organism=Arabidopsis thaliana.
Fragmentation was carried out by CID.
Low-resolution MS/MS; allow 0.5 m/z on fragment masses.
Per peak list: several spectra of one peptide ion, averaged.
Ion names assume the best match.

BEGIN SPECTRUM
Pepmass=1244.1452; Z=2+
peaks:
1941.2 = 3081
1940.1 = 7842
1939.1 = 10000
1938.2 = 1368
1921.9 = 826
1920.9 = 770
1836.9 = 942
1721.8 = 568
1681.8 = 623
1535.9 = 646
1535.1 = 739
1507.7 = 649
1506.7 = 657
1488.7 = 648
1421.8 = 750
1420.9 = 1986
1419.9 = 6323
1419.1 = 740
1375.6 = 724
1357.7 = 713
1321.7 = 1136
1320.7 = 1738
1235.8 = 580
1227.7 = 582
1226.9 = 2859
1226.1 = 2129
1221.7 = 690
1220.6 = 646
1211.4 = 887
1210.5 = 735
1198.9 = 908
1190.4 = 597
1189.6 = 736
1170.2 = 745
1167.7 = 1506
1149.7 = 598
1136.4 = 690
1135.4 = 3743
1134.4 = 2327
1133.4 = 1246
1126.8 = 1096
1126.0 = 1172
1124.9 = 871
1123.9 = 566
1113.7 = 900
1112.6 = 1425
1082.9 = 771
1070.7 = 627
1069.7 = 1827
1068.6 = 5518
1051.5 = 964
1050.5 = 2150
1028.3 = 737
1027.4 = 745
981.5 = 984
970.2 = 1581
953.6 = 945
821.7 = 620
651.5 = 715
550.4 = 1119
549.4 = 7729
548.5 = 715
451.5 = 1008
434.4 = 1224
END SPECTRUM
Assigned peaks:
434.4 → b(1)
451.5 → y(1)
549.4 → b(2)
550.4 → b(2)+i
651.5 → y(3)
821.7 → y(5)
953.6 → b(6)
970.2 → y(15)(2+)
981.5 → y(6)
1050.5 → b(7)-H2O
1068.6 → b(7)
1069.7 → b(7)+i
1112.6 → y(7)
1113.7 → y(7)+i
1149.7 → b(8)-H2O
1167.7 → b(8)
1220.6 → b(9)-H2O
1221.7 → b(9)-NH3
1320.7 → y(9)
1321.7 → y(9)+i
1357.7 → b(10)-H2O
1375.6 → b(10)
1419.9 → y(10)
1420.9 → y(10)+i
1488.7 → b(11)-H2O
1506.7 → b(11)
1507.7 → b(11)+i
1535.1 → y(11)
1535.9 → y(11)+i
1681.8 → y(12)
1836.9 → b(14)
1920.9 → y(15)-H2O
1921.9 → y(15)-H2O+i
1939.1 → y(15)
1940.1 → y(15)+i
Shortlist:
1) [+304.2054]-EN[+0.9840]GSLFDVAHMC[+57.0215]GLSLK[+304.2054]	almost certain
Modified residues: an iTRAQ 8-plex tag on the N-terminus, deamidation on N2, carbamidomethylation on C12 and an iTRAQ 8-plex tag on K17 | Chemical formula: C94[13C]14H175N27[15N]2O33S2 | Monoisotopic mass: 2486.2759 Da | Bond coverage: 11 of 16 | Protein match: Aminomethyltransferase, mitochondrial (GDCST, O65396) | Protein positions: 77-93 | Taxon: Arabidopsis thaliana | Order not fixed by the main ion series: G3-L5, A9-H10, G13-L14, S15-L16